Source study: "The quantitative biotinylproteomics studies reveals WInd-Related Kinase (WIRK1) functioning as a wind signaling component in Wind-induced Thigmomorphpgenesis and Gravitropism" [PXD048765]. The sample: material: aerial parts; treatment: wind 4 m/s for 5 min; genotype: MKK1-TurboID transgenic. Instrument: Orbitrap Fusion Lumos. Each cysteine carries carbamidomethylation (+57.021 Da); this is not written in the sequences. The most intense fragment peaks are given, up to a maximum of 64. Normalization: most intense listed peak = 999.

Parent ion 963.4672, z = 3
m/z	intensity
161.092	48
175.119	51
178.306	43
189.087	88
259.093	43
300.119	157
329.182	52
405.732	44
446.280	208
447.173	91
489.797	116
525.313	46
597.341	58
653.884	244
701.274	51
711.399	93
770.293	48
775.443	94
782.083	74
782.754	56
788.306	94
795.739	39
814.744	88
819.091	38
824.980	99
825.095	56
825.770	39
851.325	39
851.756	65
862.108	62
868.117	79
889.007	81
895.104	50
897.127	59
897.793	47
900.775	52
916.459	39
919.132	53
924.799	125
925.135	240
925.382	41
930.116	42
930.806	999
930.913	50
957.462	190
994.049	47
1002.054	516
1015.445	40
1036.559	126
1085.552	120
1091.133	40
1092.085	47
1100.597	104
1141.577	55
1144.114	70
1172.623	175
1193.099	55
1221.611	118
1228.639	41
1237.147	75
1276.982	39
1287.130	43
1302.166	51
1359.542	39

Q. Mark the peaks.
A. 175.119 -> y1 +R, 446.280 -> y8^2+, 489.797 -> y9^2+ +S, 525.313 -> y10^2+ +A, 597.341 -> y12^2+ +GS, 653.884 -> y13^2+ +L, 711.399 -> y14^2+ +D, 775.443 -> y15^2+ +K, 824.980 -> y16^2+ +V, 889.007 -> y17^2+ +Q, 1002.054 -> y19^2+ +PE, 1085.552 -> y20^2+ +S(ph), 1193.099 -> y22^2+ +SQ, 1221.611 -> y23^2+ +G, 900.775 -> y25^3+ +EE, 189.087 -> b2 +TS, 447.173 -> b4 +EE, 1036.559 -> y20-H3PO4^2+, 1100.597 -> y21-H3PO4^2+, 1144.114 -> y22-H3PO4^2+, 1172.623 -> y23-H3PO4^2+, 1237.147 -> y24-H3PO4^2+, 300.119 -> b3-H2O, 701.274 -> b7-H2O, 788.306 -> b8-H3PO4, 161.092 -> a2, 930.806 -> precursor-H3PO4^3+, 957.462 -> precursor-H2O^3+, 259.093 -> int. EE, 329.182 -> int. LGSA

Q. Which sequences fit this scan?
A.
- TSEEGSQS(ph)PEQVKDLGSASPPVARPVR (confidence 99%)